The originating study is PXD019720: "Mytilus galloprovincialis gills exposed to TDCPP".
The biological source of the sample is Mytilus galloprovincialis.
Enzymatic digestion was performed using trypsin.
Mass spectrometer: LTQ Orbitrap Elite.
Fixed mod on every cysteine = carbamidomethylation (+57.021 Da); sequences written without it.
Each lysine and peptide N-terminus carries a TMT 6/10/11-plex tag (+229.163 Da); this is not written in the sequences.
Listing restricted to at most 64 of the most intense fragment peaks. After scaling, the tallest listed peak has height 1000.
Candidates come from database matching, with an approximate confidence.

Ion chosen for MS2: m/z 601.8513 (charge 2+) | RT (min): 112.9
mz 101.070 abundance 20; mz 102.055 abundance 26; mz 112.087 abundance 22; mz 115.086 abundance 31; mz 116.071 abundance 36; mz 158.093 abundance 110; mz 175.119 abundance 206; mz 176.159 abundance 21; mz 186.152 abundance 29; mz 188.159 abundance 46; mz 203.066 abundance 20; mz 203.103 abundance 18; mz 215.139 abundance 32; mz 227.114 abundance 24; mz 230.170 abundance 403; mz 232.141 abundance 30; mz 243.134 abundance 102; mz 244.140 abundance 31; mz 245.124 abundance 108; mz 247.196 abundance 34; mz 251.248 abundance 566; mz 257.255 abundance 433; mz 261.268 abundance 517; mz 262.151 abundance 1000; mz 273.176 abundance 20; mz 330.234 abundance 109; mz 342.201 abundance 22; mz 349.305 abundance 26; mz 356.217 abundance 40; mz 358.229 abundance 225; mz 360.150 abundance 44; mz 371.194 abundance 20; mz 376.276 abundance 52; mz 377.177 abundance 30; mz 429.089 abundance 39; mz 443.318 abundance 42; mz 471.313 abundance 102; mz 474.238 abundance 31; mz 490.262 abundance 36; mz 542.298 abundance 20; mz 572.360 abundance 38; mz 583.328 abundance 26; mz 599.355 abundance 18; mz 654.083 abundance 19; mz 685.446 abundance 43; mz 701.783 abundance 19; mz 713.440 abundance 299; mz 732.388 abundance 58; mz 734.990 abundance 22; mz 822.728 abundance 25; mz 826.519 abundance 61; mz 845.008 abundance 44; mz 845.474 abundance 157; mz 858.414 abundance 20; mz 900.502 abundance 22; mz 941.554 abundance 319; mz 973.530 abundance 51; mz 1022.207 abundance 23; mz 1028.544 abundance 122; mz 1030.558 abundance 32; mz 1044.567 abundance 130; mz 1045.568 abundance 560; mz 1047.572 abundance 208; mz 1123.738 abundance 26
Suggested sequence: QLELLDSR, confident, 99%
Elemental formula: C49[13C]4H92N13[15N]O17 | Theoretical neutral mass: 1201.6869 Da | Precursor mass error: +0.9 ppm | Intensity explained: 53% | Protein match: V-type H+-transporting ATPase subunit H (MGAL_10B022895, A0A8B6BNK0) | Measured neutral mass: 1201.688 Da | Residues the ladder does not order: E3-L4
Ions assigned: 175.119: y1 | 262.151: y2 | 377.177: y3 | 490.262: y4 | 732.388: y6 | 845.474: y7 | 358.229: b1 | 471.313: b2 | 713.440: b4 | 826.519: b5 | 941.554: b6 | 158.093: y1-NH3 | 244.140: y2-H2O | 245.124: y2-NH3 | 360.150: y3-NH3 | 583.328: b3-NH3 | 330.234: a1 | 443.318: a2 | 572.360: a3 | 685.446: a4 | 203.066: int DS | 215.139: int LE-CO | 243.134: int LE | 342.201: int LLD | 356.217: int LEL | 101.070: imm Q | 102.055: imm E | 112.087: imm R-NH3 | 230.170: cleaved tag